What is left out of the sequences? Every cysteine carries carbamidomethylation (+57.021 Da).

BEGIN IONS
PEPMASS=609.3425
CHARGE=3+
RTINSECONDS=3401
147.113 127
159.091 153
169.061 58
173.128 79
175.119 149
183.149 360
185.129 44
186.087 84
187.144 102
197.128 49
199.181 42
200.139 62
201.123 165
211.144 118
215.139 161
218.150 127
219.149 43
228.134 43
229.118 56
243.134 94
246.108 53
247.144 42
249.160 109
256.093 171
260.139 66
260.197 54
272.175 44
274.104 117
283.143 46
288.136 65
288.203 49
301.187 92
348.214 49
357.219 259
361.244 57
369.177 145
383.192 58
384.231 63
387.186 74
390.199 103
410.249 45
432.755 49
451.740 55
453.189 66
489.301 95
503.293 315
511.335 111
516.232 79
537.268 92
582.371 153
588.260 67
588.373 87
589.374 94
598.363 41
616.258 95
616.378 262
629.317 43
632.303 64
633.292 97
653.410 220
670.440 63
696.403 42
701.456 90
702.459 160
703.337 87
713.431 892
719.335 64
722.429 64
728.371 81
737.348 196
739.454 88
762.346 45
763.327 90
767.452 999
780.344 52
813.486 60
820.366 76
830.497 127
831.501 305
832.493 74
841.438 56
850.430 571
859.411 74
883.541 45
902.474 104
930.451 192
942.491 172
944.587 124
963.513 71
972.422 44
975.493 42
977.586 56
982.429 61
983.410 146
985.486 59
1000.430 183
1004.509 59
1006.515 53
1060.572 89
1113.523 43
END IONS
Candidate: RQLLAANPILEAFGNAK, probability 0.90
Modified residues: none
Molecular formula: C82H136N24O23
Calculated monoisotopic mass: 1825.0210 Da
Error: -8.4 ppm
Intensity explained: 20%
Cleavages seen: 8 of 16
Measured neutral mass: 1825.006 Da
Residues whose order the peaks leave open: R1-L4, L10-N15
Interpreted peaks:
ion	m/z
y1	147.11
y2	218.15
b4	511.34
b5	582.37
b6	653.41
b7	767.45
b7++	384.23
b8++	432.76
b9	977.59
b9++	489.30
y2-H2O	200.14
y2-NH3	201.12
y7-NH3	719.34
a7	739.45

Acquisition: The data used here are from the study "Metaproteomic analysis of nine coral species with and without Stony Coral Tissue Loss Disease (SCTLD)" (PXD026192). Recorded for this sample: organism: Meandrina meandrites; material: coral nubbin (tissue with skeleton). The proteins underwent trypsin digestion. Instrument for these spectra: Orbitrap Fusion Lumos.